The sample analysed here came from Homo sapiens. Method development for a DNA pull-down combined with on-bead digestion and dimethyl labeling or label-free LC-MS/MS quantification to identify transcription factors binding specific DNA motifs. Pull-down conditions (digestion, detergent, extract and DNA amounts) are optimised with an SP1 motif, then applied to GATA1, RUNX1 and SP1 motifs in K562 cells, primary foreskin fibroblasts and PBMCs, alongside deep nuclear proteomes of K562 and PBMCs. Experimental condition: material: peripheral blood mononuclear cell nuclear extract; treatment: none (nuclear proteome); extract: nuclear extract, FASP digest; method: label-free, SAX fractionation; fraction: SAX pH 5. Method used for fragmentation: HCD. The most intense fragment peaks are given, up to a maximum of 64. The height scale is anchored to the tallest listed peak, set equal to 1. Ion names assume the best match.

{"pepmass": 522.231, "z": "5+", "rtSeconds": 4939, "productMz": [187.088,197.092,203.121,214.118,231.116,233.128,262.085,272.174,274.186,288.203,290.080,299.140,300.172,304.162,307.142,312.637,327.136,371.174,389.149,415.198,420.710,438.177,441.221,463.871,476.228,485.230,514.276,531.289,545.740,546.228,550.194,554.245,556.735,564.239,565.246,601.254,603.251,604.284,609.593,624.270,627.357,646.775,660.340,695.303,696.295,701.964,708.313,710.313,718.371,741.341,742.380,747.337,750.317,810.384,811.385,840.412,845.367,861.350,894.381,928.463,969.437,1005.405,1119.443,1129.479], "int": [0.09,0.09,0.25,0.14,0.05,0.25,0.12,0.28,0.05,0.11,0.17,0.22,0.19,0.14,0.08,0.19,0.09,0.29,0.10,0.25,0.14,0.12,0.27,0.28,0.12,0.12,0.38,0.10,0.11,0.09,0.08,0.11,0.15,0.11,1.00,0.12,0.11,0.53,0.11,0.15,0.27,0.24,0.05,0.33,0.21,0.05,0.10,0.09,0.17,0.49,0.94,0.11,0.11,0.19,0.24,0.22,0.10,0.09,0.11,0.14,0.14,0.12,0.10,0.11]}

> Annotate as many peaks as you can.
{"304.162": "y2", "441.221": "y3", "604.284": "y4", "741.341": "y5", "371.174": "y5++", "840.412": "y6", "420.710": "y6++", "485.230": "y7++", "1129.479": "y8", "565.246": "y8++", "646.775": "y9++", "695.303": "y10++", "463.871": "y10+++", "609.593": "y14+++", "214.118": "b2", "476.228": "y7-H2O++", "556.735": "y8-NH3++", "197.092": "b2-NH3", "601.254": "b11-NH3++", "262.085": "int C[+57.0215]E-CO", "290.080": "int C[+57.0215]E", "389.149": "int C[+57.0215]EV", "550.194": "int PYC[+57.0215]E"}

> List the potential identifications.
VNGSFFEHDGQPYC[+57.0215]EVHYHER (99%)

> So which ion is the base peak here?
The signal at m/z 565.246 corresponds to y8++, namely the last 8 residues (CEVHYHER), charge 2+.